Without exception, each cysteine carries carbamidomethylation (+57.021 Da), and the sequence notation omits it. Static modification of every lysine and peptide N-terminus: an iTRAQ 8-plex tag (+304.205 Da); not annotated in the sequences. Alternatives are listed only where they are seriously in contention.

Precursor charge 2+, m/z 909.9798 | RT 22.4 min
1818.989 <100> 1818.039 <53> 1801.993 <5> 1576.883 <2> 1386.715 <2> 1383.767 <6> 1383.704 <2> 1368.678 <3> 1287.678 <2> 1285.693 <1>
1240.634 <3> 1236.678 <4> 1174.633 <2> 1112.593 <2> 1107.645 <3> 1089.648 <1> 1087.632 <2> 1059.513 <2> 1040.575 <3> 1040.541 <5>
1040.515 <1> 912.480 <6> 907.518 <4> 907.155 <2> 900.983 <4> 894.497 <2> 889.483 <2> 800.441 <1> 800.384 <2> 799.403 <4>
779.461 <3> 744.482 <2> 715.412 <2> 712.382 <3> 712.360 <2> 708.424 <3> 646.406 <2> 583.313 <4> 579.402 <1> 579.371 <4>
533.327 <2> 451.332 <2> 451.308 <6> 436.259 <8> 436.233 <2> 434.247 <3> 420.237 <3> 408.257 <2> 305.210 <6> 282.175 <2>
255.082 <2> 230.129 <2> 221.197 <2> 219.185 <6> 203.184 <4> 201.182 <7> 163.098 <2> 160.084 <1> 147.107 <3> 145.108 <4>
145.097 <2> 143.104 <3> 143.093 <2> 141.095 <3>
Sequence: MFESIQAEQK [99%]
PTMs: only the fixed ones; Formula: C66[13C]14H131N19[15N]2O24S; Matched intensity: 50%; Neutral mass: 1817.945 Da; Order not fixed by the main ion series: none
Fragment annotation: 408.26 a1, 436.26 b1, 579.37 y2, 583.31 b2, 708.42 y3, 712.36 b3, 779.46 y4, 799.40 b4, 900.98 prec-H2O^2, 907.52 y5, 912.48 b5, 1040.54 b6, 1107.65 y7, 1236.68 y8, 1240.63 b8, 1368.68 b9, 1383.77 y9, 1818.99 prec

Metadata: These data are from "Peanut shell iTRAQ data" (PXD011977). This one is from Arachis hypogaea. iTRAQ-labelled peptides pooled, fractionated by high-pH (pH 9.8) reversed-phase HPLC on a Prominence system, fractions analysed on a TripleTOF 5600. Sample conditions: run type: fraction series; material: shell; extract: high-pH reversed-phase peptide fraction; itraq channels: mixed treatment conditions. The digestion used trypsin. The mass spectrometer used for acquisition was TripleTOF 5600.